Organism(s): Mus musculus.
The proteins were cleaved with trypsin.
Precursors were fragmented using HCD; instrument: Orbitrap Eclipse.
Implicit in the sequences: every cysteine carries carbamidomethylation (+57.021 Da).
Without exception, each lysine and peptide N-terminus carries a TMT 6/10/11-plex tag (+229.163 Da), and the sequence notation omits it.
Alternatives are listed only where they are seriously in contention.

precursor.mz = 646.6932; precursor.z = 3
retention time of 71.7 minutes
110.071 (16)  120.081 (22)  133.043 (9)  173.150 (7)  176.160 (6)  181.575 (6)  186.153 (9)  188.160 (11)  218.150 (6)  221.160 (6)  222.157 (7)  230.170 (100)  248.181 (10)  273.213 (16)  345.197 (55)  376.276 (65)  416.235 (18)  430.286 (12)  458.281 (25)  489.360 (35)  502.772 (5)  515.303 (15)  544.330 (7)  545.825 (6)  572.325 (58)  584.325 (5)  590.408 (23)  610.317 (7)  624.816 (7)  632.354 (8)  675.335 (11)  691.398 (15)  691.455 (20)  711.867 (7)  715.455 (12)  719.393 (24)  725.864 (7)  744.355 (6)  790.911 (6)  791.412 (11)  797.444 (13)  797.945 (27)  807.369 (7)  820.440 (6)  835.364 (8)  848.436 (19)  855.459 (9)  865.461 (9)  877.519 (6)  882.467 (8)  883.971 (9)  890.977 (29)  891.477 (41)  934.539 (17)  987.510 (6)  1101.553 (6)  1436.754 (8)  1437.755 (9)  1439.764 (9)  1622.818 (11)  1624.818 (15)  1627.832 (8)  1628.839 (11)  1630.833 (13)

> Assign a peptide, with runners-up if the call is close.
{"DLNFERGGETTLK": "99%"}

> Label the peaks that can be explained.
imm F (120.081), tag ion (230.170), b(1) (345.197), y(1) (376.276), a(2) (430.286), b(2) (458.281), y(2) (489.360), b(6)^2+ (502.772), a(3) (544.330), y(8)^2+ (545.825), b(3) (572.325), y(3) (590.408), a(4) (691.398), y(4) (691.455), b(4) (719.393), y(12)^2+ (797.444), a(5) (820.440), b(5) (848.436), y(6) (877.519), y(7) (934.539), b(6)-NH3 (987.510), b(8)-NH3 (1101.553)

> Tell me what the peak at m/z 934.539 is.
Ion y(7) is the peak at m/z 934.539: the last 7 residues (GGETTLK), charge 1+.